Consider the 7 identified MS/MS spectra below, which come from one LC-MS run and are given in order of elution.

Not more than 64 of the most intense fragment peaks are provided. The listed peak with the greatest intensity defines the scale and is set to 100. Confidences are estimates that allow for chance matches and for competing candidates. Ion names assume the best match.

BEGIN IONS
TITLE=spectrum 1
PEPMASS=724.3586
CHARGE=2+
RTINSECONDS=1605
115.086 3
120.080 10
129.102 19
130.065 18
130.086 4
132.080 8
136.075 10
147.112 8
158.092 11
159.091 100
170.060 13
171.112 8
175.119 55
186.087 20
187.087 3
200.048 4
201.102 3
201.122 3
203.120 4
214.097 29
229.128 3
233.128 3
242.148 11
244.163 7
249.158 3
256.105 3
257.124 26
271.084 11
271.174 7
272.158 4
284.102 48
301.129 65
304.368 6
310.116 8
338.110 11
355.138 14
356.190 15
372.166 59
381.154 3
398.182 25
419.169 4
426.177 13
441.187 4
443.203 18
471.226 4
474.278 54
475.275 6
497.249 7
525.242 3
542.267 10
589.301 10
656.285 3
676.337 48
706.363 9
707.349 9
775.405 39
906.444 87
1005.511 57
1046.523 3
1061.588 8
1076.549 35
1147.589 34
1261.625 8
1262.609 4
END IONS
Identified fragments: {"y(1)": 175.119, "y(4)": 474.278, "y(5)": 589.301, "y(6)": 676.337, "y(7)": 775.405, "y(8)": 906.444, "y(9)": 1005.511, "y(10)": 1076.549, "y(11)": 1147.589, "y(12)": 1261.625, "b(2)": 301.129, "b(3)": 372.166, "b(4)": 443.203, "b(5)": 542.267, "y(1)-NH3": 158.092, "b(2)-NH3": 284.102, "b(3)-NH3": 355.138, "b(4)-NH3": 426.177, "b(5)-NH3": 525.242, "b(6)-NH3": 656.285, "internal AV": 171.112, "internal NA": 186.087, "internal AAV": 242.148, "internal NAA": 257.124, "internal NAAV": 356.190, "immonium W": 159.091}
Call: WNAAVMVSDGNKR, probability 99%
Cleavages seen: 10 of 12
Precursor neutral mass: 1446.703 Da
Residues the ladder does not order: G10-K12

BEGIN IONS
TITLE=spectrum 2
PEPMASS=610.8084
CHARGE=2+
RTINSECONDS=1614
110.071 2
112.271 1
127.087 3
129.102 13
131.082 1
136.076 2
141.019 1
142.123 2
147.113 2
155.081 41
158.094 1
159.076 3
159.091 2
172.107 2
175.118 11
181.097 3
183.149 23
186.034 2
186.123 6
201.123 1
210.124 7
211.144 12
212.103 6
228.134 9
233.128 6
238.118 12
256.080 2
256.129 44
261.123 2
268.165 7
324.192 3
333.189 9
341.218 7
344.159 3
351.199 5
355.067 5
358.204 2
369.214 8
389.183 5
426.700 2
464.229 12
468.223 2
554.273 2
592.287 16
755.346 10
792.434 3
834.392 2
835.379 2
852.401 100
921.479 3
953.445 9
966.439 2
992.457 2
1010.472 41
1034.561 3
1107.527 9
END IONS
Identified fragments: {"y(1)": 175.118, "y(3)": 333.189, "y(4)": 464.229, "y(5)": 592.287, "y(6)": 755.346, "y(7)": 852.401, "y(7)++": 426.700, "y(8)": 953.445, "y(9)": 1010.472, "y(10)": 1107.527, "y(10)++": 554.273, "b(2)": 211.144, "b(3)": 268.165, "b(4)": 369.214, "y(1)-NH3": 158.094, "y(7)-H2O": 834.392, "y(7)-NH3": 835.379, "y(8)-H2O++": 468.223, "y(9)-H2O": 992.457, "b(4)-H2O": 351.199, "a(2)": 183.149, "a(4)": 341.218, "internal PG-CO": 127.087, "internal GT-CO": 131.082, "internal PG": 155.081, "internal GT": 159.076, "internal PY-CO": 233.128, "internal PGT-H2O": 238.118, "internal PGT": 256.129, "internal PY": 261.123, "internal PYQ": 389.183, "immonium Y": 136.076}
Call: LPGTPYQMSAR, probability 99%
Cleavages seen: 9 of 10
Precursor neutral mass: 1219.602 Da
Residues the ladder does not order: S9-A10

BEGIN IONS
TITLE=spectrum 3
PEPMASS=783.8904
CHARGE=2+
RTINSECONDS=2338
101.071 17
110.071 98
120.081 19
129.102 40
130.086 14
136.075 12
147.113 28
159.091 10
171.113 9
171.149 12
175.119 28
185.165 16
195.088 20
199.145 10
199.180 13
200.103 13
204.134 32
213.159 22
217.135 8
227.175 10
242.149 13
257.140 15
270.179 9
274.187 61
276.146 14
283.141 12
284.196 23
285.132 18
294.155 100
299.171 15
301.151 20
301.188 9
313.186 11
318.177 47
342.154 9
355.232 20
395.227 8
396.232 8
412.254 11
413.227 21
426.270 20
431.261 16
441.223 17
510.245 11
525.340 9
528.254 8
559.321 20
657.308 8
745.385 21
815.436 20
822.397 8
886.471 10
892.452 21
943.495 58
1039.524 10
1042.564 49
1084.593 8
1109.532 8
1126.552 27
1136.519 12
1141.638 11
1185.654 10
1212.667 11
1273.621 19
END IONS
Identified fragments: {"y(1)": 147.113, "y(2)": 204.134, "y(3)": 318.177, "y(4)": 431.261, "y(6)": 559.321, "y(8)": 745.385, "y(9)": 892.452, "y(10)": 1039.524, "y(11)": 1126.552, "y(12)": 1273.621, "b(3)": 294.155, "b(4)": 441.223, "b(5)": 528.254, "b(7)": 822.397, "b(11)": 1136.519, "y(1)-NH3": 130.086, "y(3)-NH3": 301.151, "y(11)-NH3": 1109.532, "b(3)-H2O": 276.146, "b(5)-H2O": 510.245, "b(6)-H2O": 657.308, "a(2)": 129.102, "a(4)": 413.227, "internal GH": 195.088, "internal GAI": 242.149, "internal HF-CO": 257.140, "internal HF": 285.132, "internal AIN": 299.171, "internal GHF": 342.154, "immonium H": 110.071, "immonium F": 120.081}
Call: VGHFSFFGEGAINGK, probability 99%
Cleavages seen: 10 of 14
Precursor neutral mass: 1565.766 Da
Residues the ladder does not order: V1-H3, G8-E9, G10-A11

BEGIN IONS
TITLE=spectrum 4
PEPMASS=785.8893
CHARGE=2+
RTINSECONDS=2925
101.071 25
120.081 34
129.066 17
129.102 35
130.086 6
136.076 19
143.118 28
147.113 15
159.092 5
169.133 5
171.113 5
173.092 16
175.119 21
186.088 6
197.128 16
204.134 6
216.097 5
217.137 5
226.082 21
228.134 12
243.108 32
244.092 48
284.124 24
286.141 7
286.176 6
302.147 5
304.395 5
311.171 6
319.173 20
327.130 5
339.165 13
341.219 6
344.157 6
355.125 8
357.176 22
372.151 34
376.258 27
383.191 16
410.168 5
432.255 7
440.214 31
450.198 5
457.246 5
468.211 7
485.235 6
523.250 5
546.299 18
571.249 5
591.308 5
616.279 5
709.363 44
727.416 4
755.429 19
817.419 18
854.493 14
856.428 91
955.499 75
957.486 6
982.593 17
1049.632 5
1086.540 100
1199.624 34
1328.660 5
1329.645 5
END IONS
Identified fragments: {"y(1)": 175.119, "y(3)": 319.173, "y(4)": 432.255, "y(5)": 546.299, "y(6)": 709.363, "y(7)": 856.428, "y(8)": 955.499, "y(9)": 1086.540, "y(10)": 1199.624, "y(11)": 1328.660, "b(2)": 129.066, "b(3)": 243.108, "b(4)": 372.151, "b(5)": 485.235, "b(6)": 616.279, "y(3)-NH3": 302.147, "y(10)-H2O++": 591.308, "b(3)-NH3": 226.082, "b(4)-NH3": 355.125, "b(5)-NH3": 468.211, "a(2)": 101.071, "a(4)": 344.157, "internal LG-CO": 143.118, "internal LG": 171.113, "internal AN": 186.088, "internal NE-CO": 216.097, "internal NL": 228.134, "internal NE": 244.092, "internal NEL-H2O": 339.165, "internal NEL": 357.176, "immonium F": 120.081, "immonium Y": 136.076}
Call: GANELMVFYNLGSR, probability 99%
Cleavages seen: 11 of 13
Precursor neutral mass: 1569.764 Da
Residues the ladder does not order: G1-A2, G12-S13

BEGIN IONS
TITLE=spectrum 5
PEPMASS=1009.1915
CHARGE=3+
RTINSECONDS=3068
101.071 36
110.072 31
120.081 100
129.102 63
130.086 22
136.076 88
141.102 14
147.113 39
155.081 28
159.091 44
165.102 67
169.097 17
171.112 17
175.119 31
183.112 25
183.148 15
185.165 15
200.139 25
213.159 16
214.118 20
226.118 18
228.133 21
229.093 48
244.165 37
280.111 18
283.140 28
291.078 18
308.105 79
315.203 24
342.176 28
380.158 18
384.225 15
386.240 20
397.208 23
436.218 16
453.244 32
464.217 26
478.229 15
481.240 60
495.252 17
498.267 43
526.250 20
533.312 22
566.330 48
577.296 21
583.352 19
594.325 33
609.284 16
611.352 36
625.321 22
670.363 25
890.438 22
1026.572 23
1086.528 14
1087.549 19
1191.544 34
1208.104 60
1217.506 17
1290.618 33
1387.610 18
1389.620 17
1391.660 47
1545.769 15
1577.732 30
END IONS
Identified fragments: {"y(1)": 147.113, "y(2)": 244.165, "y(3)": 315.203, "y(4)": 386.240, "y(5)": 533.312, "y(6)": 670.363, "y(10)": 1026.572, "y(22)++": 1208.104, "b(2)": 171.112, "b(4)": 384.225, "b(5)": 498.267, "b(6)": 611.352, "y(1)-H2O": 129.102, "y(1)-NH3": 130.086, "b(5)-NH3": 481.240, "b(6)-NH3": 594.325, "a(6)": 583.352, "internal NNI": 342.176, "internal PGIE": 397.208, "internal PGIEE": 526.250, "internal PGIEEV": 625.321, "immonium H": 110.072, "immonium F": 120.081}
Call: LGVNNIPGIEEVNMFKEDGSVIHFAAPK, probability 90%
Cleavages seen: 11 of 27
Precursor neutral mass: 3024.553 Da
Residues the ladder does not order: L1-G2, V3-N4, P7-D18, G19-I22

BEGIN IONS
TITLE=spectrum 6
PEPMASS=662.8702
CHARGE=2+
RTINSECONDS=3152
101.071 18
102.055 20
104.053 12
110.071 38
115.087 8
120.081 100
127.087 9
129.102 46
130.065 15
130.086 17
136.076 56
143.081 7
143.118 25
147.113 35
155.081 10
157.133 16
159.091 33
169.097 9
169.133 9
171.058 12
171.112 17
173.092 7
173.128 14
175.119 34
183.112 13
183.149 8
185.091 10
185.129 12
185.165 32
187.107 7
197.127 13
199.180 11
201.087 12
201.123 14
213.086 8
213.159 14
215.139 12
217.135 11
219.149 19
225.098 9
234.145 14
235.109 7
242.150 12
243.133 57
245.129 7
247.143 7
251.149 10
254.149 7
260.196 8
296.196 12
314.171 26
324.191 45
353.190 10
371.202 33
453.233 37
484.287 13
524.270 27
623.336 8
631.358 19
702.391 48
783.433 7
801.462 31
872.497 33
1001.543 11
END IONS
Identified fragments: {"y(1)": 147.113, "y(2)": 234.145, "y(3)": 371.202, "y(4)": 484.287, "y(5)": 631.358, "y(6)": 702.391, "y(7)": 801.462, "y(8)": 872.497, "y(9)": 1001.543, "b(3)": 324.191, "b(4)": 453.233, "b(5)": 524.270, "b(6)": 623.336, "y(1)-H2O": 129.102, "y(1)-NH3": 130.086, "y(3)-H2O": 353.190, "a(2)": 183.112, "a(3)": 296.196, "internal AV-CO": 143.118, "internal AV": 171.112, "internal EA-CO": 173.092, "internal VL-CO": 185.165, "internal EA": 201.087, "internal VL": 213.159, "internal LE-CO": 215.139, "internal HS": 225.098, "internal AVA": 242.150, "internal LE": 243.133, "internal LH": 251.149, "internal LEA": 314.171, "immonium Q": 101.071, "immonium E": 102.055, "immonium H": 110.071, "immonium F": 120.081}
Call: [Gln->pyro-Glu]-QVLEAVAFLHSK, probability 90%
Cleavages seen: 9 of 11
Precursor neutral mass: 1323.726 Da
Residues the ladder does not order: Q1-L3

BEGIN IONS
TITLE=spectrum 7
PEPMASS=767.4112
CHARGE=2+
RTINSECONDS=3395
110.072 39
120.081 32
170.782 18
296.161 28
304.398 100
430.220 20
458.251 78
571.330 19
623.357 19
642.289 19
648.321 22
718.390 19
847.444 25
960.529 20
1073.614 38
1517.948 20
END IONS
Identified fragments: {"y(3)": 458.251, "y(4)": 571.330, "y(6)": 847.444, "y(7)": 960.529, "y(8)": 1073.614, "b(3)-H2O": 296.161, "immonium F": 120.081}
Call: EALM[Oxidation]LLEFLPWR, probability 99%
Cleavages seen: 5 of 11
Precursor neutral mass: 1532.808 Da
Residues the ladder does not order: E1-M4, E7-F8, P10-R12

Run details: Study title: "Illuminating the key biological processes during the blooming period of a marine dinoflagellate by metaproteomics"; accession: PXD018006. The analysed material came from Prorocentrum donghaiense. Trypsin digestion, Strata-X C18 desalting, high-pH reversed-phase fractionation into 10 fractions, each analysed twice by nano-LC-MS/MS on a Q Exactive HF, data-dependent top-30 acquisition, label-free. The sample: material: cells (field phytoplankton); setting: coastal sea, dinoflagellate bloom area; extract: tryptic peptides, high-pH reversed-phase fraction. Proteolysis was carried out with trypsin. Data were collected with HCD fragmentation on Q Exactive HF.